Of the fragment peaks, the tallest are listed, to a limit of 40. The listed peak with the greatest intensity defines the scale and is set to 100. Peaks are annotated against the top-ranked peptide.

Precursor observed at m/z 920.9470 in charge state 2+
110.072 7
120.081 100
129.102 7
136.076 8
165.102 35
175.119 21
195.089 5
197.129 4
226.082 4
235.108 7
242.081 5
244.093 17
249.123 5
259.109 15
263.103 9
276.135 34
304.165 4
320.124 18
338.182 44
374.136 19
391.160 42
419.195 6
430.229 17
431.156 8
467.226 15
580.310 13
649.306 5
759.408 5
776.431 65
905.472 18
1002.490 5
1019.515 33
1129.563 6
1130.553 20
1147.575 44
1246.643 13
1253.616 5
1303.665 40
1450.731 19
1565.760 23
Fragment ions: y1 +R 175.119, y2 +Y 338.182, y3 +E 467.226, y4 +L 580.310, y6 +PV 776.431, y7 +E 905.472, y8 +N 1019.515, y9 +Q 1147.575, y10 +V 1246.643, y11 +G 1303.665, y12 +F 1450.731, y13 +D 1565.760, b2 +FQ 276.135, b3 +D 391.160, y6-NH3 759.408, y8-NH3 1002.490, y9-H2O 1129.563, y9-NH3 1130.553, b2-NH3 259.109, b3-NH3 374.136, PV internal 197.129, DF-CO internal 235.108, QD internal 244.093, DF internal 263.103, FGV internal 304.165, DFG internal 320.124, DFGV internal 419.195, immonium F 120.081, immonium Y 136.076
ID: FQDFGVQNEPVLEYR
Probability: 0.99
PTMs: none; Elemental formula: C84H121N21O26; Calculated mass: 1839.8792 Da; Precursor error: +0.2 ppm; Explained intensity: 87%; Neutral mass: 1839.879 Da

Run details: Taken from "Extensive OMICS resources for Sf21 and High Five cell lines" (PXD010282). The study covers Spodoptera frugiperda and Trichoplusia ni. Experimental condition: strain: Sf21; material: cells; extract: tryptic peptides, high pH reversed-phase prefractionated; method: MaxQuant Andromeda peak list, HCD FTMS. Protease: trypsin. Peaks come from MaxQuant's processed lists, in which most multiply charged fragments are given as 1+.